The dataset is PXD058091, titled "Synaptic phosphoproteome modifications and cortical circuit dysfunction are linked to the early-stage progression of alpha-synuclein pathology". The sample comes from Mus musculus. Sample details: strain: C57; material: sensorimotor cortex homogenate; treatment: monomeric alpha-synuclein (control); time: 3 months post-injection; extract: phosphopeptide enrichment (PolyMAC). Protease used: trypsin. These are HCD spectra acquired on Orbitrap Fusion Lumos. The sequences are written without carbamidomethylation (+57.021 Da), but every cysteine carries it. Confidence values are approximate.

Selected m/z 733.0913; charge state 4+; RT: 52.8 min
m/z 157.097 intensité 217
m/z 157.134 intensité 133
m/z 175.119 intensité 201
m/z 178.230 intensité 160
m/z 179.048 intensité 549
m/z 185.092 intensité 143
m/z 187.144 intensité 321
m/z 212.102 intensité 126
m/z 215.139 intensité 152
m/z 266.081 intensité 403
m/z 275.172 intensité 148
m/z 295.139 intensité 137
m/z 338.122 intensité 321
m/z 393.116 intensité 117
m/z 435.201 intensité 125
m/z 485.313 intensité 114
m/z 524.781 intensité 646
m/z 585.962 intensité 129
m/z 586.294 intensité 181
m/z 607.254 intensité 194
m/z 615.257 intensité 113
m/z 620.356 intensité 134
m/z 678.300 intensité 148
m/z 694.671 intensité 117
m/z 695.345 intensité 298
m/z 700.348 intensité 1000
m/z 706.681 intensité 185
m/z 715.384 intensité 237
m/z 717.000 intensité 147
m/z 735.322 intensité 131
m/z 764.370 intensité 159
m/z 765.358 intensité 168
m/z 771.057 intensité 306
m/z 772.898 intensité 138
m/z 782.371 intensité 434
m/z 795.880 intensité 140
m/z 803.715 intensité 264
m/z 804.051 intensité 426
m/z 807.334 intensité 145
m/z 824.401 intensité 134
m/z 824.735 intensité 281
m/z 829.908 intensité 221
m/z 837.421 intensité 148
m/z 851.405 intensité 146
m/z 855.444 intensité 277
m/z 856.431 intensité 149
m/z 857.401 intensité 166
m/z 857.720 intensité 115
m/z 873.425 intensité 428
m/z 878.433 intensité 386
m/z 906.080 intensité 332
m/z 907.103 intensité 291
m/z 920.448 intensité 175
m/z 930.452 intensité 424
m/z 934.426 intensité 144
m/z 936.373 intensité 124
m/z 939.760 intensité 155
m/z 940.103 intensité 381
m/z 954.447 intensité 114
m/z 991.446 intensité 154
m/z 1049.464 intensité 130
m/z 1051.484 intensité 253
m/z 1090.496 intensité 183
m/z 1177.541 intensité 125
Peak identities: {"435.201": "y4", "607.254": "y6 +GD", "678.300": "y7 +A", "807.334": "y8 +E", "936.373": "y9 +E", "1049.464": "y10 +L", "1177.541": "y11 +K", "829.908": "y16++", "878.433": "y17++ +P", "585.962": "y17+++", "185.092": "b2 +SP", "782.371": "b8", "764.370": "b8-H2O", "157.097": "a2", "586.294": "y17+++ iso1"}
Top candidate: SPPDQSAVPNT(ph)PPSTPVKLEEAGDGCAK
P(correct): 75%
Next best: SPPDQS(ph)AVPNTPPSTPVKLEEAGDGCAK [10%]
Too few site-determining ions to place the modification firmly.
Neutral mass: 2928.336 Da